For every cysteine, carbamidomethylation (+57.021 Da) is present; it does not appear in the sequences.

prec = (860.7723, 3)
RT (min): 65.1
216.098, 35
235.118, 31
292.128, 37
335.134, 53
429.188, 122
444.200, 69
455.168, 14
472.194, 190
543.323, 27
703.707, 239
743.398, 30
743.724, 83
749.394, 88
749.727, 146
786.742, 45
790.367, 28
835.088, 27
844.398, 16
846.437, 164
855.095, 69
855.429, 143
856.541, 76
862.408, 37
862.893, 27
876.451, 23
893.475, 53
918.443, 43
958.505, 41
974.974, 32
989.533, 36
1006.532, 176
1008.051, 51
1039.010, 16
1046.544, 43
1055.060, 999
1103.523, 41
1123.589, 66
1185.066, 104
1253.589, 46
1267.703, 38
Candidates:
1) [Carbamyl]-YQHPPEYGAARPAQDISLPLSAR 90%
Modifications: carbamylation on the N-terminus
Elemental formula: C114H174N34O35
Bonds covered: 6 of 22
Protein: Angiomotin (AMOT, Q4VCS5)
Taxon: Homo sapiens
Order not fixed by the main ion series: Y1-Q2, P5-R11, P12-D15, I16-L18, P19-R23
Ion assignments: 543.32 y_5, 1267.70 y_12, 1006.53 y_19++, 1055.06 y_20++, 703.71 y_20+++, 1123.59 y_21++, 749.39 y_21+++, 335.13 b_2, 472.19 b_3, 862.89 b_15++, 1046.54 y_20-NH3++, 455.17 b_3-NH3, 444.20 a_3, 855.10 precursor-NH3+++, 235.12 int. HP, 292.13 int. YGA, 749.73 y_21+++ isotope, 855.43 precursor-NH3+++ isotope

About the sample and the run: Sample origin: Homo sapiens. Proteolysis: trypsin. The spectra were recorded with HCD fragmentation.